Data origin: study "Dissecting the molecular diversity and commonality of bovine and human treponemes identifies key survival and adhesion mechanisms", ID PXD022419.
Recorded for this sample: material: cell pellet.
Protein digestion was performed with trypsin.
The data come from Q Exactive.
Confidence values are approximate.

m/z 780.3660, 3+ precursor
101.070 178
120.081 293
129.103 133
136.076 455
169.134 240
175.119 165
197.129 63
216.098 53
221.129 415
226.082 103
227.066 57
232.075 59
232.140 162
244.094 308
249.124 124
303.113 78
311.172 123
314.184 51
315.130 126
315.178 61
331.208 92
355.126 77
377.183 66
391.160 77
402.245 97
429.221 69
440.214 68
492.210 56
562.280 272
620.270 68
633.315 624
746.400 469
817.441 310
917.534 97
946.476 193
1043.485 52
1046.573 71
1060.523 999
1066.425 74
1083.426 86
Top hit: TFQDQFDSNPVNEAIAC[+57.0215]AVGR [99%]
Modifications: carbamidomethylation on C17 | Molecular formula: C99H151N29O35S | Precursor mass error: +4.9 ppm | Bond coverage: 14 of 20
Ions assigned: 101.070 imm. Q, 120.081 imm. F, 169.134 int(PV-CO), 175.119 y1, 197.129 int(PV), 216.098 int(QD-CO), 221.129 a2, 232.075 int(AC[+57.0215]), 232.140 y2, 244.094 int(QD), 249.124 b2, 303.113 int(AC[+57.0215]A), 311.172 int(NPV), 314.184 y3-NH3, 315.130 int(NEA), 331.208 y3, 377.183 b3, 391.160 int(FQD), 402.245 y4, 440.214 int(PVNE), 492.210 b4, 562.280 y5, 620.270 b5, 633.315 y6, 746.400 y7, 817.441 y8, 946.476 y9, 1060.523 y10